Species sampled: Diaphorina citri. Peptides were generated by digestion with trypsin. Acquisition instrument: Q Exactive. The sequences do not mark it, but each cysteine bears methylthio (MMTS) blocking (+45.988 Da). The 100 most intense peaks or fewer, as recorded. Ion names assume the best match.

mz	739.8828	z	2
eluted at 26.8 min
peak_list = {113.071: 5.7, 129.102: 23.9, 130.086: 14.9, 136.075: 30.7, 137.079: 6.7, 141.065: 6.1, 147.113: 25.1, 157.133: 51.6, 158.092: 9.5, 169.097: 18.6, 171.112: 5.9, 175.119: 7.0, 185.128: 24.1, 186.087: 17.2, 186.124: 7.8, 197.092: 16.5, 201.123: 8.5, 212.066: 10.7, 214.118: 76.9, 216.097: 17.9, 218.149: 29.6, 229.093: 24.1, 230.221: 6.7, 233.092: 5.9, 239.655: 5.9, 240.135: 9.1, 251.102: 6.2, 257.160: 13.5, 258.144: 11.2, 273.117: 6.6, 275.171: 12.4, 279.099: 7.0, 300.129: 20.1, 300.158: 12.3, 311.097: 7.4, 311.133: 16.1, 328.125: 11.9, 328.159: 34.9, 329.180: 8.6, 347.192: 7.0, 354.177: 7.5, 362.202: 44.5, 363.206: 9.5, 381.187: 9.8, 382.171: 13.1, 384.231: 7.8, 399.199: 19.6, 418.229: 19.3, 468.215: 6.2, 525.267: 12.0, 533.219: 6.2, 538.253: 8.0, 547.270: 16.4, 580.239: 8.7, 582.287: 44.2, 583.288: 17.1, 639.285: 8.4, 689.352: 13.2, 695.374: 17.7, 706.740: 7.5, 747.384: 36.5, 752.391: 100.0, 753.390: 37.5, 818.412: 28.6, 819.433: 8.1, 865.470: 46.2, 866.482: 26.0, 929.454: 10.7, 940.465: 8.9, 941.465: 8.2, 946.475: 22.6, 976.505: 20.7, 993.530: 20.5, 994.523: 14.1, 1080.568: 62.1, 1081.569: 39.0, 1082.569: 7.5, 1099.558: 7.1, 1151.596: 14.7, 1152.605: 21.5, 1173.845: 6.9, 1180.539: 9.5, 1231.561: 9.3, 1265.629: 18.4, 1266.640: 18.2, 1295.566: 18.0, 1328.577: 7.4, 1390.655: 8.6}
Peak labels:
- 147.113: y1
- 275.171: y2
- 362.202: y3
- 525.267: y4
- 582.287: y5
- 695.374: y6
- 752.391: y7
- 865.470: y8
- 993.530: y9
- 1080.568: y10
- 1151.596: y11
- 1265.629: y12
- 214.118: b2
- 328.159: b3
- 399.199: b4
- 129.102: y1-H2O
- 130.086: y1-NH3
- 257.160: y2-H2O
- 258.144: y2-NH3
- 976.505: y9-NH3
- 197.092: b2-NH3
- 311.133: b3-NH3
- 381.187: b4-H2O
- 382.171: b4-NH3
- 468.215: b5-H2O
- 1099.558: b11-H2O
- 186.124: a2
- 158.092: int. NA-CO
- 171.112: int. IG
- 186.087: int. NA
- 216.097: int. SQ
- 229.093: int. NN
- 233.092: int. YS-H2O
- 251.102: int. YS
- 273.117: int. NAS
- 300.129: int. NNA
- 329.180: int. SQI
- 136.075: Imm-Y
- 137.079: Imm-Y isotope
- 363.206: y3 isotope
- 583.288: y5 isotope
- 753.390: y7 isotope
- 1081.569: y10 isotope
- 1082.569: y10 2nd isotope
- 1266.640: y12 isotope
Rank 1: VNNASQIGLGYSQK
Confidence: almost certain, 99%
Calculated monoisotopic mass: 1477.7525 Da; Precursor error: -1.0 ppm; Intensity explained: 63%; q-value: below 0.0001; Residues whose order the peaks leave open: V1-N2